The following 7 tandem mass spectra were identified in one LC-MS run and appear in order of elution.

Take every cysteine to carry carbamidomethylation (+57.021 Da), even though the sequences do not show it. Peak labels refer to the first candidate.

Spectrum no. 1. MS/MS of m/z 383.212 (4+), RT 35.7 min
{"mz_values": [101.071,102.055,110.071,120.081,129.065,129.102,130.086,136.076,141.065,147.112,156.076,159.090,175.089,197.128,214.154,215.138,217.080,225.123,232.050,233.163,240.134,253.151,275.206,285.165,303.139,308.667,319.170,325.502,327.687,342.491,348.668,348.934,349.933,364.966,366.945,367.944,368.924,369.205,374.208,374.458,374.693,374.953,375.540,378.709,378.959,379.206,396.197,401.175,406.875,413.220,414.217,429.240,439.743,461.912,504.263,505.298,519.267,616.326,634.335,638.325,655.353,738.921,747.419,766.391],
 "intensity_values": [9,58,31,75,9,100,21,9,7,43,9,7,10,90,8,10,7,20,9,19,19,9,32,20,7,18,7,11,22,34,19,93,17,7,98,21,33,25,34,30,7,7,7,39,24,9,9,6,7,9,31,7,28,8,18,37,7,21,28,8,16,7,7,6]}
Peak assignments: 147.11 = y1 +K, 275.21 = y2 +K, 505.30 = y4 +TE, 253.15 = y4++, 634.34 = y5 +E, 747.42 = y6 +L, 655.35 = b5, 461.91 = b11+++, 129.10 = y1-H2O, 130.09 = y1-NH3, 616.33 = y5-H2O, 308.67 = y5-H2O++, 429.24 = y7-H2O++, 225.12 = b2-NH3, 638.33 = b5-NH3, 319.17 = b5-H2O++, 766.39 = b6-NH3, 439.74 = b7-H2O++, 504.26 = b8-H2O++, 101.07 = a1, 214.15 = a2, 378.71 = precursor-H2O++++, 378.96 = precursor-NH3++++, 102.06 = imm E, 379.21 = precursor-NH3++++ M+1
Assignment: QLERQQLETEKK (prob. 0.99)
Mods: none
Residues the ladder does not order: Q1-Q5, T9-E10

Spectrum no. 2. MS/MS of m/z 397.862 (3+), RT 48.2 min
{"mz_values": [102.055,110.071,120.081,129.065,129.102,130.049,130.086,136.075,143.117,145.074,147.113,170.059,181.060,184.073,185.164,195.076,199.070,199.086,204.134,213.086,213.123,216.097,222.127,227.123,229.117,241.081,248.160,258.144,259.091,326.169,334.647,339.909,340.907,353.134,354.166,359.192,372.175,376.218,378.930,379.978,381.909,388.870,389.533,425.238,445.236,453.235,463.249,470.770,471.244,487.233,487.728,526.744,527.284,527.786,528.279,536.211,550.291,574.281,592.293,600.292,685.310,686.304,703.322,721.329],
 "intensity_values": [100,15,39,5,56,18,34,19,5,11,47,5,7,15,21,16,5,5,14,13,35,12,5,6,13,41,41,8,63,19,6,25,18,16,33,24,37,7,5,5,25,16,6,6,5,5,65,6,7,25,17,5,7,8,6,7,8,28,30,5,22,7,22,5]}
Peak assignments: 147.11 = y1 +K, 248.16 = y2 +T, 376.22 = y3 +Q, 463.25 = y4 +S, 592.29 = y5 +E, 721.33 = y6 +E, 259.09 = b2 +EE, 372.18 = b3 +L, 471.24 = b4 +V, 600.29 = b5 +E, 129.10 = y1-H2O, 130.09 = y1-NH3, 359.19 = y3-NH3, 445.24 = y4-H2O, 574.28 = y5-H2O, 703.32 = y6-H2O, 241.08 = b2-H2O, 354.17 = b3-H2O, 453.24 = b4-H2O, 102.06 = a1, 216.10 = SQ internal, 229.12 = VE internal
Assignment: EELVEESQTK (prob. 0.99)
Mods: none
Residues the ladder does not order: none

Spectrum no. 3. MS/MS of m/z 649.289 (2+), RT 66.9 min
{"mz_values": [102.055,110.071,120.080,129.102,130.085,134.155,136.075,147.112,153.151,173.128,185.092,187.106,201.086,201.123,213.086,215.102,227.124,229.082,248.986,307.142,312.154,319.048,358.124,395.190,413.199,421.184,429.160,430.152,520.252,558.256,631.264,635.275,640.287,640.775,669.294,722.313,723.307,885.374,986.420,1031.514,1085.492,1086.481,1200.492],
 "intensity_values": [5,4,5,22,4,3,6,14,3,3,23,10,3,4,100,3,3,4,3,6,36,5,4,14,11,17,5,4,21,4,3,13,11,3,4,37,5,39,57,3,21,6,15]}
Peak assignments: 147.11 = y1 +K, 307.14 = y2 +C, 421.18 = y4 +GG, 520.25 = y5 +V, 635.28 = y6 +D, 722.31 = y7 +S, 885.37 = y8 +Y, 986.42 = y9 +T, 1085.49 = y10 +V, 213.09 = b2 +PD, 312.15 = b3 +V, 413.20 = b4 +T, 129.10 = y1-H2O, 130.09 = y1-NH3, 395.19 = b4-H2O, 558.26 = b5-H2O, 185.09 = a2, 640.29 = precursor-H2O++, 640.78 = precursor-NH3++, 173.13 = VT-CO internal, 187.11 = DV-CO internal, 201.12 = VT internal, 215.10 = DV internal, 136.08 = imm Y
Assignment: PDVTYSDVGGCK (prob. 0.99)
Mods: only the fixed ones
Residues the ladder does not order: P1-D2

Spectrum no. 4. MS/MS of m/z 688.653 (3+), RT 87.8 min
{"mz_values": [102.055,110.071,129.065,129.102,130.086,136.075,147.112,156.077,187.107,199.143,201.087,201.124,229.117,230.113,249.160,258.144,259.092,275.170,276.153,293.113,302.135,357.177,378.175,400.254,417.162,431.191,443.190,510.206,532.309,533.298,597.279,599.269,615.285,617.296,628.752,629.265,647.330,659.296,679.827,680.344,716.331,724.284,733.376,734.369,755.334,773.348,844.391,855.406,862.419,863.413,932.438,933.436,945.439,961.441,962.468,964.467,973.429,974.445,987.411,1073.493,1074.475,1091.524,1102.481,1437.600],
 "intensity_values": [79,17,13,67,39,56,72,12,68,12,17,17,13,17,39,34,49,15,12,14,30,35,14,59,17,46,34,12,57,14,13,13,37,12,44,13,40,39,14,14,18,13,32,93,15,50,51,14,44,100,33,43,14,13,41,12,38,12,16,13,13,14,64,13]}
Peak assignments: 147.11 = y1 +K, 275.17 = y2 +Q, 532.31 = y5 +GSL, 647.33 = y6 +N(deam), 734.37 = y7 +S, 863.41 = y8 +E, 962.47 = y9 +V, 1091.52 = y10 +E, 615.29 = b6, 716.33 = b7 +T, 773.35 = b8 +G, 844.39 = b9 +A, 973.43 = b10 +E, 1102.48 = b11 +E, 129.10 = y1-H2O, 130.09 = y1-NH3, 258.14 = y2-NH3, 945.44 = y9-NH3, 1073.49 = y10-H2O, 1074.48 = y10-NH3, 597.28 = b6-H2O, 755.33 = b8-H2O, 378.18 = b8-H2O++, 129.07 = GA internal, 187.11 = SV internal, 201.09 = AE internal, 201.12 = VT internal, 229.12 = EV internal, 230.11 = TGA internal, 259.09 = EE internal, 102.06 = imm E, 110.07 = imm H, 136.08 = imm Y
Assignment: GHAYSVTGAEEVESN(deam)GSLQK (prob. 0.95)
Mods: deamidation on N15
Residues the ladder does not order: G1-V6, G16-L18

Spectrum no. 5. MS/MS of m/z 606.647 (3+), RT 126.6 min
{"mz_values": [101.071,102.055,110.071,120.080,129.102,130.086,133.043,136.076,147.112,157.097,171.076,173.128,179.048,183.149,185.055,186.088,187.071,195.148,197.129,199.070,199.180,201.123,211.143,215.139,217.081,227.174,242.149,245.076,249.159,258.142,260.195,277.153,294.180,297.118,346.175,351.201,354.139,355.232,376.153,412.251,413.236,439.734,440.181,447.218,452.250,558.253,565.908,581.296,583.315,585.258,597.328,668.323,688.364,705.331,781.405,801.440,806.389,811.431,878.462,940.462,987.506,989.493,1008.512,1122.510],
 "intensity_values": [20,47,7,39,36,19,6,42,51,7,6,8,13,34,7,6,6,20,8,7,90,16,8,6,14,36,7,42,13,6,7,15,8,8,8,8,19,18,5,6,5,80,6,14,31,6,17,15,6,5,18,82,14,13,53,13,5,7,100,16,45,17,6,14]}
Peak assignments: 147.11 = y1 +K, 294.18 = y2 +F, 351.20 = y3 +G, 452.25 = y4 +T, 581.30 = y5 +E, 668.32 = y6 +S, 781.41 = y7 +L, 878.46 = y8 +P, 439.73 = y8++, 1122.51 = y10 +DE, 227.17 = b2 +II, 355.23 = b3 +Q, 412.25 = b4 +G, 597.33 = b6 +QG, 811.43 = b8 +VD, 940.46 = b9 +E, 129.10 = y1-H2O, 130.09 = y1-NH3, 277.15 = y2-NH3, 989.49 = y9-H2O, 199.18 = a2, 157.10 = GV internal, 173.13 = LS-CO internal, 183.15 = PL-CO internal, 186.09 = QG internal, 199.07 = SE-H2O internal, 201.12 = LS internal, 211.14 = PL internal, 217.08 = SE internal, 242.15 = IQ internal, 245.08 = DE internal, 101.07 = imm Q, 102.06 = imm E, 120.08 = imm F
Assignment: IIQGQGVDEPLSETGFK (prob. 0.99)
Mods: none
Residues the ladder does not order: Q5-G6

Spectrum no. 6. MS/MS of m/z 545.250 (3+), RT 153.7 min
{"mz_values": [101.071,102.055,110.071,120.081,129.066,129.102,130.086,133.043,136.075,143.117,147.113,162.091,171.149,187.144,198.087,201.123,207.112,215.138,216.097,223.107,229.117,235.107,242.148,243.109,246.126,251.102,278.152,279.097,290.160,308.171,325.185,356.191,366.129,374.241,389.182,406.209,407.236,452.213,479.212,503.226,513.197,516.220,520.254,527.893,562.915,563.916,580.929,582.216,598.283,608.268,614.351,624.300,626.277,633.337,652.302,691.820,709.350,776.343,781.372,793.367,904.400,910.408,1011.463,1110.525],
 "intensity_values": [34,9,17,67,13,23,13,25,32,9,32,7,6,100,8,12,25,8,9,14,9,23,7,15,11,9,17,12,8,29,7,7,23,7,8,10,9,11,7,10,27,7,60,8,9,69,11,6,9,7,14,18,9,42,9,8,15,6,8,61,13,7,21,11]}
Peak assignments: 147.11 = y1 +K, 278.15 = y2 +M, 406.21 = y3 +Q, 520.25 = y4 +N, 633.34 = y5 +I, 793.37 = y6 +C, 235.11 = b2 +FS, 513.20 = b4 +YD, 626.28 = b5 +L, 129.10 = y1-H2O, 130.09 = y1-NH3, 389.18 = y3-NH3, 503.23 = y4-NH3, 776.34 = y6-NH3, 904.40 = y7-NH3, 608.27 = b5-H2O, 207.11 = a2, 598.28 = a5, 198.09 = SQ-H2O internal, 201.12 = LS internal, 216.10 = SQ internal, 223.11 = SY-CO internal, 229.12 = DL internal, 243.11 = NQ internal, 251.10 = SY internal, 279.10 = YD internal, 356.19 = INQ internal, 366.13 = SYD internal, 479.21 = SYDL internal, 516.22 = QCIN internal, 101.07 = imm Q, 120.08 = imm F, 133.04 = imm C(cam), 136.08 = imm Y
Assignment: FSYDLSQCINQMK (prob. 0.99)
Mods: only the fixed ones
Residues the ladder does not order: F1-S2, Y3-D4, S6-Q7

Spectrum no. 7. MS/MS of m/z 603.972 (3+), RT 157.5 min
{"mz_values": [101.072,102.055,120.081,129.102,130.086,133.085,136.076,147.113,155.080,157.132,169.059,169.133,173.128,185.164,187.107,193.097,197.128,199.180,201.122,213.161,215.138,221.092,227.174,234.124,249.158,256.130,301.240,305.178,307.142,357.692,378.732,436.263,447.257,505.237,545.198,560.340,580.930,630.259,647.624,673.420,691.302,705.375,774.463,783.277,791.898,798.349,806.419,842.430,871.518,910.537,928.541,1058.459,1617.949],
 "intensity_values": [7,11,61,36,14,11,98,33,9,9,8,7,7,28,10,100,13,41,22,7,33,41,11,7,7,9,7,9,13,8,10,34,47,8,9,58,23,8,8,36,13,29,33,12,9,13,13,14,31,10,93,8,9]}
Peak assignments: 147.11 = y1 +K, 447.26 = y4 +SNV, 560.34 = y5 +I, 673.42 = y6 +I, 774.46 = y7 +T, 871.52 = y8 +P, 436.26 = y8++, 928.54 = y9 +G, 221.09 = b2 +GY, 783.28 = b7, 129.10 = y1-H2O, 130.09 = y1-NH3, 378.73 = y7-H2O++, 910.54 = y9-H2O, 193.10 = a2, 155.08 = GP internal, 173.13 = IS-CO internal, 197.13 = TI-H2O internal, 199.18 = II-CO internal, 201.12 = IS internal, 215.14 = TI internal, 227.17 = II internal, 256.13 = GPT internal, 102.06 = imm E, 120.08 = imm F, 136.08 = imm Y
Assignment: GYEN(deam)GNFVGPTIISNVK (prob. 0.85) / GYENGN(deam)FVGPTIISNVK (prob. 0.15)
Mods: deamidation on N4
Residues the ladder does not order: G1-Y2, E3-F7, S14-V16

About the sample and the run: The sample was sourced from Homo sapiens. Sample details: material: colorectal tissue, microdissected cells (FFPE); clinical group: normal mucosa. Peptides were generated by digestion with trypsin. The technique used to fragment the peptides was HCD.